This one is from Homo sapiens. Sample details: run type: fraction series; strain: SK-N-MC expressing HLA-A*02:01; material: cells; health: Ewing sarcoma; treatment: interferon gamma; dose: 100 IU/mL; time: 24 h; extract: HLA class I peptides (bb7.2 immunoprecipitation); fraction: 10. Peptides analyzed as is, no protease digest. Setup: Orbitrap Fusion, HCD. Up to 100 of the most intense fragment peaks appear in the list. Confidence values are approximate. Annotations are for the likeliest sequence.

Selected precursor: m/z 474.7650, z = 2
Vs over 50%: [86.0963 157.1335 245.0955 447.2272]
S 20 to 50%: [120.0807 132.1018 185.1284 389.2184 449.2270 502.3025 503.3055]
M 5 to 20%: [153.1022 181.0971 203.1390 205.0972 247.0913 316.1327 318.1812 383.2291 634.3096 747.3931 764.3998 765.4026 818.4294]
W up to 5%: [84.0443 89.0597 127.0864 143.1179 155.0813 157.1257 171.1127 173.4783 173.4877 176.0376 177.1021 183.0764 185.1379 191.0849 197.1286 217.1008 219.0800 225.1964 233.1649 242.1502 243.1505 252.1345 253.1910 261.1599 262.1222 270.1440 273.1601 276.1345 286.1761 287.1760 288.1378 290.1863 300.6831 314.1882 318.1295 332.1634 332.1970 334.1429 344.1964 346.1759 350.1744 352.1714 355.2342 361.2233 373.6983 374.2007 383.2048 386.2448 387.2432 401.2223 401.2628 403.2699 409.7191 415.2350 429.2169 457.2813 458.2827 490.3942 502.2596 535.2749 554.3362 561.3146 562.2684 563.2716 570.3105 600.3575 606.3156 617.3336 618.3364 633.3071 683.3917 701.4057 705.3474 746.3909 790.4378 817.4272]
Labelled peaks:
- 132.1018: y1
- 203.1390: y2
- 350.1744: y3
- 447.2272: y4
- 617.3336: y6
- 764.3998: y7
- 185.1284: b2
- 332.1970: b3
- 389.2184: b4
- 502.3025: b5
- 746.3909: b7
- 817.4272: b8
- 286.1761: y3-64
- 332.1634: y3-18
- 383.2291: y4-64
- 429.2169: y4-18
- 314.1882: b3-18
- 157.1335: a2
- 361.2233: a4
- 143.1179: int(GI-28)
- 171.1127: int(GI)
- 177.1021: int(FG-28)
- 191.0849: int(M[+15.9949]A-28)
- 205.0972: int(FG)
- 217.1008: int(PM[+15.9949]-28)
- 219.0800: int(M[+15.9949]A)
- 233.1649: int(LF-28)
- 245.0955: int(PM[+15.9949])
- 261.1599: int(LF)
- 316.1327: int(PM[+15.9949]A)
- 318.1812: int(LFG)
- 415.2350: int(FGIP)
- 86.0963: imm L/I
- 120.0807: imm F
Best match: ALFGIPM[+15.9949]AL (prob. 0.99)
Chemical formula: C45H73N9O11S
Matched intensity: 68%
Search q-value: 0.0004
From protein: Caveolin-1 (CAV1, Q03135)
Protein positions: 105-113
Precursor neutral mass: 947.515 Da
Order not shown by the fragments: A1-L2